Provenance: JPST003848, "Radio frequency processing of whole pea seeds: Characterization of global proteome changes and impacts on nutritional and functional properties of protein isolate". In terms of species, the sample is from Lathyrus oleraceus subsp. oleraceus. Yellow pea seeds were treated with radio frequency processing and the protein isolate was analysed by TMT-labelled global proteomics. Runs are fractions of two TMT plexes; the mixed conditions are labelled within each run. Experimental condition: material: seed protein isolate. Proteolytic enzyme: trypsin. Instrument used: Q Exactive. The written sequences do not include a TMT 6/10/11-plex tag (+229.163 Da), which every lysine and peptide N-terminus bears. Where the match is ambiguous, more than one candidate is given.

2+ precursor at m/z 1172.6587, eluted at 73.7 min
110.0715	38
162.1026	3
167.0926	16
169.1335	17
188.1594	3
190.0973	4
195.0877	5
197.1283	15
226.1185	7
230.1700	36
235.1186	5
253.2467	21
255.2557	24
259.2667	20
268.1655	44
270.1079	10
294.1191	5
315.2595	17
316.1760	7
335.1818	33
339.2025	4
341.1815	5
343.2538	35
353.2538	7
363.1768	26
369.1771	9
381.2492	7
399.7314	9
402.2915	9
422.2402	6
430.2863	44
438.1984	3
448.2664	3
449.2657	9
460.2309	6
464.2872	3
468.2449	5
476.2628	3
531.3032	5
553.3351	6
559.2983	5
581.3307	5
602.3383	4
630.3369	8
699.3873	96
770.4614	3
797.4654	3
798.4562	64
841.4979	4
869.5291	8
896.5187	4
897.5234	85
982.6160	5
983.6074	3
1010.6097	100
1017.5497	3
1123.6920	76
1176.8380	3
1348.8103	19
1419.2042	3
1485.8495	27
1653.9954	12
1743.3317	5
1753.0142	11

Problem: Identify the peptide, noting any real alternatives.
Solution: LSPGDVVIIPAGHPVAITASSN
Chance of being right: 0.99

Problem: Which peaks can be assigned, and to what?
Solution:
* 110.0715 = imm(H)
* 167.0926 = internal-GH-28
* 169.1335 = internal-PV-28
* 195.0877 = internal-GH
* 197.1283 = internal-PV
* 226.1185 = internal-PAG
* 230.1700 = tag ion
* 235.1186 = internal-HP
* 268.1655 = internal-PVA
* 270.1079 = internal-PGD
* 315.2595 = a1
* 339.2025 = internal-IPAG
* 343.2538 = b1
* 363.1768 = internal-PAGH
* 369.1771 = internal-PGDV
* 381.2492 = internal-PVAI
* 402.2915 = a2
* 430.2863 = b2
* 460.2309 = internal-PAGHP
* 468.2449 = internal-PGDVV
* 553.3351 = internal-PVAITA
* 559.2983 = internal-PAGHPV
* 581.3307 = internal-PGDVVI
* 699.3873 = b5
* 770.4614 = a6
* 798.4562 = b6
* 841.4979 = b15^2
* 869.5291 = a7
* 897.5234 = b7
* 982.6160 = a8
* 1010.6097 = b8
* 1123.6920 = b9
* 1348.8103 = b12
* 1485.8495 = b13
* 1753.0142 = b16

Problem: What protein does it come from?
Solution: Cvc protein (cvc, B0BCJ6), residues 527 to 548; the same sequence is also encoded elsewhere (other genes: 1).

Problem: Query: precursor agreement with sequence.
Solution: The expected m/z is 1172.6573, making the error +1.2 ppm.

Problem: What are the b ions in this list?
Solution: b1, b2, b5, b6, b7, b8, b9, b12, b13, b15 and b16.

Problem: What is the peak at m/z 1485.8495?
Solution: You are looking at b13 at m/z 1485.8495, which corresponds to the first 13 residues (LSPGDVVIIPAGH), charge 1+.